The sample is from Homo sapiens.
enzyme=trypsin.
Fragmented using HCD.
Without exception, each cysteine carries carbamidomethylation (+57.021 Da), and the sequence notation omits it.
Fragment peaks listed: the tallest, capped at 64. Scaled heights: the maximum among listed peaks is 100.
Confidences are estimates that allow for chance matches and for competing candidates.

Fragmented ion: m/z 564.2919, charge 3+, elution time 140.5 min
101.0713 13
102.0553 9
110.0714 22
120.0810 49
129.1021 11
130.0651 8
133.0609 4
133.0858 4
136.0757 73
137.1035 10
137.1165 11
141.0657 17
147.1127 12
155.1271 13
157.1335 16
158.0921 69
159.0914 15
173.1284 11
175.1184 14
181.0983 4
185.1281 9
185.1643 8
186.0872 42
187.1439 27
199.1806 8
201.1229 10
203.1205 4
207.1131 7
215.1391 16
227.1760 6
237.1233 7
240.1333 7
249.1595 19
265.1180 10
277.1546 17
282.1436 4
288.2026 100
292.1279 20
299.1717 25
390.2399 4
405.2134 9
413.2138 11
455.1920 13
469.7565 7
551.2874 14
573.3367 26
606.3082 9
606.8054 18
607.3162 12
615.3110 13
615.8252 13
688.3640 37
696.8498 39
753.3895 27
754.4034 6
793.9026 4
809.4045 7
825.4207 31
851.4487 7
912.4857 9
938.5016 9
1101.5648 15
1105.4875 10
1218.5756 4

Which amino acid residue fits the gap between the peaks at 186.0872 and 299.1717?
The gap amounts to 113.0845; the matching residue is leucine or isoleucine (L/I) at residue mass 113.0841.

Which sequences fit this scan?
NALYQYLHN(+0.98)GLDLR
Probability: 99%

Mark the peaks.
y1 175.1184
y2 288.2026
y5 573.3367
y6 688.3640
y7 825.4207
y7 2+ 413.2138
y8 938.5016
y8 2+ 469.7565
y9 1101.5648
y9 2+ 551.2874
y10 2+ 615.3110
y11 2+ 696.8498
y12 2+ 753.3895
b2 186.0872
b3 299.1717
y10-H2O 2+ 606.3082
y10-NH3 2+ 606.8054
b3-NH3 282.1436
a2 158.0921
internal-AL-CO 157.1335
internal-AL 185.1281
internal-LY-CO 249.1595
internal-LY 277.1546
internal-YQ 292.1279
internal-LYQ 405.2134
internal-YQY 455.1920
immonium Q 101.0713
immonium H 110.0714
immonium Y 136.0757